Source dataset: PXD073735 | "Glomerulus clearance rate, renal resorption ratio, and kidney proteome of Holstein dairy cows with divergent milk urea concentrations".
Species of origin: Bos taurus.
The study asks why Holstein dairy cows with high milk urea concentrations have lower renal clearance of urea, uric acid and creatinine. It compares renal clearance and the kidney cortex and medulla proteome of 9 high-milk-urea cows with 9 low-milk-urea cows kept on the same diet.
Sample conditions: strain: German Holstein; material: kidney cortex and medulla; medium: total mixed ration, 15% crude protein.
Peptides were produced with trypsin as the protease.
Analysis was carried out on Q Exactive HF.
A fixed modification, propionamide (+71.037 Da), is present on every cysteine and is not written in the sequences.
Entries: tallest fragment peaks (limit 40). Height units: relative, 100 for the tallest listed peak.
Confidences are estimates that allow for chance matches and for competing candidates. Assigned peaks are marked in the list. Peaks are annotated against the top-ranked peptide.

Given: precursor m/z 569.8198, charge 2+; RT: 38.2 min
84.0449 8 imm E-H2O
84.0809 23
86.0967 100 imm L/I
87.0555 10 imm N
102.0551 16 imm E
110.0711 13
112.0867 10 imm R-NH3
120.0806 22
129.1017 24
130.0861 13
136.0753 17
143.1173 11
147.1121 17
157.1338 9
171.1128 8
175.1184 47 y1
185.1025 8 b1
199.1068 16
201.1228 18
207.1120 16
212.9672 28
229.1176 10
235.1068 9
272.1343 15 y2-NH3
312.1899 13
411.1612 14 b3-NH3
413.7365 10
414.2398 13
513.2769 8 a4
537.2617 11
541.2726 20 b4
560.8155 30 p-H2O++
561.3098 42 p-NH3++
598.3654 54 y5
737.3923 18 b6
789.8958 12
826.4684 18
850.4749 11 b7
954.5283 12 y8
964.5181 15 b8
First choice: [Formyl]-RENIPVINR (prob. 0.80)
Neutral mass: 1137.625 Da